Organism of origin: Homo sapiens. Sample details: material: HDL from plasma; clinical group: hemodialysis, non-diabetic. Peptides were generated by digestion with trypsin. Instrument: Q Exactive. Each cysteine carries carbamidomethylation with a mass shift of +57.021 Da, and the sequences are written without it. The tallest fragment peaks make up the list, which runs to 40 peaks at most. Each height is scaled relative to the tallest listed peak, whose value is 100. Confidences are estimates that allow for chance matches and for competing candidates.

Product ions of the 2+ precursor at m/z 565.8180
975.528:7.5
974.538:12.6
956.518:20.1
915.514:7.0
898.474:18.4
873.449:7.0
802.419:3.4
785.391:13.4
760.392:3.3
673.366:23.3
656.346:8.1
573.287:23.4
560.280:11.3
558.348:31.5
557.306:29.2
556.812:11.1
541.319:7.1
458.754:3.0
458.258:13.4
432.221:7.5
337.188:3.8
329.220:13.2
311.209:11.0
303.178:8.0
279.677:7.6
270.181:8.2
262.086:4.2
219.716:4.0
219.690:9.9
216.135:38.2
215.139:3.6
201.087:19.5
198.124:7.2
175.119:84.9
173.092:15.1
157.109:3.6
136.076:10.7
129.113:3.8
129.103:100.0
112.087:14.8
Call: KELSRVDQR (60%); or RTAEEKIQR (20%)
Neutral mass: 1129.621 Da
Explained peaks, taking the likeliest candidate:
975.528:7.5 = ?
974.538:12.6 = ?
956.518:20.1 = b8
915.514:7.0 = ?
898.474:18.4 = ?
873.449:7.0 = ?
802.419:3.4 = ?
785.391:13.4 = ?
760.392:3.3 = y6
673.366:23.3 = y5
656.346:8.1 = y5-NH3
573.287:23.4 = ?
560.280:11.3 = ?
558.348:31.5 = ?
557.306:29.2 = prec-NH3 2+
556.812:11.1 = prec-H2O 2+
541.319:7.1 = ?
458.754:3.0 = ?
458.258:13.4 = b4
432.221:7.5 = ?
337.188:3.8 = y5 2+
329.220:13.2 = ?
311.209:11.0 = ?
303.178:8.0 = y2
279.677:7.6 = ?
270.181:8.2 = ?
262.086:4.2 = ?
219.716:4.0 = ?
219.690:9.9 = ?
216.135:38.2 = ?
215.139:3.6 = ?
201.087:19.5 = ?
198.124:7.2 = ?
175.119:84.9 = y1
173.092:15.1 = ?
157.109:3.6 = y1-H2O
136.076:10.7 = ?
129.113:3.8 = immonium R
129.103:100.0 = ?
112.087:14.8 = immonium R-NH3